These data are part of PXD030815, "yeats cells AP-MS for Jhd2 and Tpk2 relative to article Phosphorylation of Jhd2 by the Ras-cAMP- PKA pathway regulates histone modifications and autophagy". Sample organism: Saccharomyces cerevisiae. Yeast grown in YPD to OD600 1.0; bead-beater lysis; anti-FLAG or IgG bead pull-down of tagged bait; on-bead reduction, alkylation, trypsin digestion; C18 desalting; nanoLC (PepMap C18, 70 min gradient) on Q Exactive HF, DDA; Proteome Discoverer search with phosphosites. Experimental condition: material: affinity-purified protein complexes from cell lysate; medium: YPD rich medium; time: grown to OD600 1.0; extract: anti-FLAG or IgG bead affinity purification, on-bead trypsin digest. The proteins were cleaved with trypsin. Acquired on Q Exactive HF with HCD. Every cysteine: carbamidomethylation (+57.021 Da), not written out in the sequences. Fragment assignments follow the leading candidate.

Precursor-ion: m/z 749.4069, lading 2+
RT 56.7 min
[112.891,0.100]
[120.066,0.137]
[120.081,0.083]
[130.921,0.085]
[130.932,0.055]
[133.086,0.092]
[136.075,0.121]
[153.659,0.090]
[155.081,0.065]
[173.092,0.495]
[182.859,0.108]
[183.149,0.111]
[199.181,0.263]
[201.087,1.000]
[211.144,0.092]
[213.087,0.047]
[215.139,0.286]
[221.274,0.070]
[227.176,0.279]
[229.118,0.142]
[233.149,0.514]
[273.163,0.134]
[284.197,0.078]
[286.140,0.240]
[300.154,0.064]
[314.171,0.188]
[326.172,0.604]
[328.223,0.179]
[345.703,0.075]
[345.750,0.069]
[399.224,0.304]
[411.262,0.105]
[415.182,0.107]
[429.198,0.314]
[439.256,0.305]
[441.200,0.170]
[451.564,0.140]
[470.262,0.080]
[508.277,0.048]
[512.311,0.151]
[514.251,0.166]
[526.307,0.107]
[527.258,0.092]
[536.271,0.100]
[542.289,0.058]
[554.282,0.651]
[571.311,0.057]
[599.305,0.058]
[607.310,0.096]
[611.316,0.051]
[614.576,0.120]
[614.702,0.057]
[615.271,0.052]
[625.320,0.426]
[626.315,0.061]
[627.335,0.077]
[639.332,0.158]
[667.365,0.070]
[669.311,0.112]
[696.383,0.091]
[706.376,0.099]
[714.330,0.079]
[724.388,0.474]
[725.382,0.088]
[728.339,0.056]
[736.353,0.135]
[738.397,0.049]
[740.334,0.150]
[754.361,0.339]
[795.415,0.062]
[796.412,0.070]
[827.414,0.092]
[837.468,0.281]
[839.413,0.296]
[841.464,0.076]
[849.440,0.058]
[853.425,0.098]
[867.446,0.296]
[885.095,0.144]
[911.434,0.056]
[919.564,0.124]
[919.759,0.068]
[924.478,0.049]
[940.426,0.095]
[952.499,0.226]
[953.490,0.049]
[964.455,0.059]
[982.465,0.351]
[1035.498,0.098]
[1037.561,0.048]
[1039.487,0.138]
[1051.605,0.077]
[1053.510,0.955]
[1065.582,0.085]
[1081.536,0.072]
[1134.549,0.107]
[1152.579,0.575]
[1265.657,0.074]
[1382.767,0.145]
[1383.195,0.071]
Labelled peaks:
* 120.07 = y(1)
* 173.09 = a(2)
* 201.09 = b(2)
* 215.14 = y(2)-H2O
* 233.15 = y(2)
* 284.20 = int AVL
* 286.14 = int DAV
* 300.15 = int IDA
* 314.17 = b(3)
* 326.17 = int LDP
* 328.22 = y(3)-H2O
* 399.22 = int IDAV
* 415.18 = int DIDA
* 429.20 = b(4)
* 439.26 = int LDPL
* 441.20 = int DPLD
* 554.28 = int PLDID
* 625.32 = int PLDIDA
* 639.33 = b(6)
* 736.35 = b(7)-H2O
* 754.36 = b(7)
* 841.46 = y(8)-H2O
* 849.44 = b(8)-H2O
* 867.45 = b(8)
* 964.46 = b(9)-H2O
* 982.47 = b(9)
* 1035.50 = b(10)-H2O
* 1051.61 = y(10)-H2O
* 1053.51 = b(10)
* 1152.58 = b(11)
* 1265.66 = b(12)
Candidates:
#1 AELDPLDIDAVLLT	firm, 99%
Modified residues: none
Mass error: +1.2 ppm
Backbone bonds with an ion: 11 of 13
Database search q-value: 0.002
Observed mass: 1496.799 Da